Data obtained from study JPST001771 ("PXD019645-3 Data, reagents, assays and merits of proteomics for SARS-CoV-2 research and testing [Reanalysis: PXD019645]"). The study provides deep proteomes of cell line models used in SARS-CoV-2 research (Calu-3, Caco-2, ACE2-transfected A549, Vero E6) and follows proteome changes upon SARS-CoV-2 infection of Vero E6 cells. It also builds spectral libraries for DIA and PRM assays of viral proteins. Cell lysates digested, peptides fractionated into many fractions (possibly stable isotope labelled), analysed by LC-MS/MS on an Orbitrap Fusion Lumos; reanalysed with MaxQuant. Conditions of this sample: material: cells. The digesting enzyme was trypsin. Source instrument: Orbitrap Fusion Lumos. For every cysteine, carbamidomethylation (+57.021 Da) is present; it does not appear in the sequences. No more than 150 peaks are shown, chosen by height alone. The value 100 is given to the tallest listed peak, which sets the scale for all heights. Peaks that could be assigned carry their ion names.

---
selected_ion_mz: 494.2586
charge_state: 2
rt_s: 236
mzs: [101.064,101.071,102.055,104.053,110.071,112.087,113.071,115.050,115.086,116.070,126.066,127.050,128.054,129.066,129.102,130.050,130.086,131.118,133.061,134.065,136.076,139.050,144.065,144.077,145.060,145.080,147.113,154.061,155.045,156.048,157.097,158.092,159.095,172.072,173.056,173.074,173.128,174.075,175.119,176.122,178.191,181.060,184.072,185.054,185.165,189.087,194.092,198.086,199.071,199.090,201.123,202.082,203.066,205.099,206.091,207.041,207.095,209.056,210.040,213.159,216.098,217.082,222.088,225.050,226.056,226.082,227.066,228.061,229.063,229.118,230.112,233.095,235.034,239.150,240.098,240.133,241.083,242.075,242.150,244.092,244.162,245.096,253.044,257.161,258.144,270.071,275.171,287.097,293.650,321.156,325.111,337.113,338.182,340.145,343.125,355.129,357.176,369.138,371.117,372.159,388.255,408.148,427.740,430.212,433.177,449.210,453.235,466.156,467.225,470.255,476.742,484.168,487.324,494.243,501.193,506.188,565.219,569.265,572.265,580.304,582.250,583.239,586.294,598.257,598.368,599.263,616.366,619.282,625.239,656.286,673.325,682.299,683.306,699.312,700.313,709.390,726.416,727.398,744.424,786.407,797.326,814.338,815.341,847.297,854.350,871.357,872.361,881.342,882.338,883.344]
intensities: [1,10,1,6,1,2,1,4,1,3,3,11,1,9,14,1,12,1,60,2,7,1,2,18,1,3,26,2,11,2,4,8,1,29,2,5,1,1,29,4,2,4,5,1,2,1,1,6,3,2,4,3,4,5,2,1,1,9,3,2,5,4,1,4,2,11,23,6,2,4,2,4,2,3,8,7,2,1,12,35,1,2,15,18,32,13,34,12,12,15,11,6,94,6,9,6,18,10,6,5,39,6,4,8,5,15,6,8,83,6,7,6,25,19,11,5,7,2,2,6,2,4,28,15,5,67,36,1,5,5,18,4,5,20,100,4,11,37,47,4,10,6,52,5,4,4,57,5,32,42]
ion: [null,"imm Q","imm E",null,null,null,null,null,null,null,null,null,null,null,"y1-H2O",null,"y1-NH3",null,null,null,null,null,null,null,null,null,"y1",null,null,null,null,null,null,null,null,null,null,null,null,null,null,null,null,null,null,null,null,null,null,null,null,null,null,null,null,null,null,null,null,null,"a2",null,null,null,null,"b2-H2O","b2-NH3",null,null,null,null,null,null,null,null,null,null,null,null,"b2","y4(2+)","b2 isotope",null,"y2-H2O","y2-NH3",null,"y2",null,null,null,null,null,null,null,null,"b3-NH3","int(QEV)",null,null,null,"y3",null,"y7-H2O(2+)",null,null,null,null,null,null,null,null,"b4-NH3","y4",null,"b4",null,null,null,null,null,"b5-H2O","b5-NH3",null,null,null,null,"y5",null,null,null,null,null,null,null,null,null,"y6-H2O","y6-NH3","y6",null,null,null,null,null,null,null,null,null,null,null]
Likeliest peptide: DQQEVIQK (0.99)
Mods: none | Theoretical neutral mass: 986.5033 Da | Mass error: -0.6 ppm | Intensity explained: 27% | Backbone bonds with an ion: 6 of 7 | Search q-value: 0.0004 | Observed mass: 986.503 Da | Order not fixed by the main ion series: D1-Q2